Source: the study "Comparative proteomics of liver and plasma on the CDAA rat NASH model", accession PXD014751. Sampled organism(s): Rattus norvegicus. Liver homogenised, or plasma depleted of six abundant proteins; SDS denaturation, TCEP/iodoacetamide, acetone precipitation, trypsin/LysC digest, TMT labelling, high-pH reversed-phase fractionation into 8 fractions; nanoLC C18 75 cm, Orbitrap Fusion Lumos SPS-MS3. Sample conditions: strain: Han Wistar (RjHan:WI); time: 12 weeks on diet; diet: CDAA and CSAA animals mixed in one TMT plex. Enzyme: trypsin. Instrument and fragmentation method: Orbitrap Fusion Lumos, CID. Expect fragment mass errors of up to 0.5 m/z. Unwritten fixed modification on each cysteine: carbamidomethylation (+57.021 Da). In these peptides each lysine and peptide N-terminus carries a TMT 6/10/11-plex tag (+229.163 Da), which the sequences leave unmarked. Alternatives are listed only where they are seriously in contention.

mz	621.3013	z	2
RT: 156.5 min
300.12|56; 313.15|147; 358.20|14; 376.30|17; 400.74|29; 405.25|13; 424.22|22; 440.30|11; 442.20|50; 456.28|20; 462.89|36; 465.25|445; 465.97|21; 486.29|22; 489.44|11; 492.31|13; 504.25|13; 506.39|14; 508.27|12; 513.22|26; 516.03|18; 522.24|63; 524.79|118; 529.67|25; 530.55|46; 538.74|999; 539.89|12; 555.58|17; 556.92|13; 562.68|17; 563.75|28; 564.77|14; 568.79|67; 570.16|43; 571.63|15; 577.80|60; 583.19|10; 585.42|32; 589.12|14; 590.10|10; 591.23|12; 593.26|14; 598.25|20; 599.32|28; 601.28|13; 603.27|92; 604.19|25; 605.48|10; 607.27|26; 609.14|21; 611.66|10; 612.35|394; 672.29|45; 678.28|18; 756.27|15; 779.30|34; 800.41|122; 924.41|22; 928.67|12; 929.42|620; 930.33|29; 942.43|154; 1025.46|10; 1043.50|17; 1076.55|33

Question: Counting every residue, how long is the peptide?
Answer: 8 amino acid residues.

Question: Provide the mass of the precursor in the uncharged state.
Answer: The neutral mass is 1240.588 Da, from (m/z − 1.00728) × 2.

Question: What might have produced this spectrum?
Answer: QQDAQEFF, very strong, 99%

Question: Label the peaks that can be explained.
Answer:
313.15  y2+
424.22  y3-H2O+
442.20  y3+
486.29  b2+
570.16  y4+
612.35  precursor-H2O++
672.29  b4+
800.41  b5+
929.42  b6+
930.33  b6+ isotope
1076.55  b7+

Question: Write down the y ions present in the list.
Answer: y2, y3 and y4.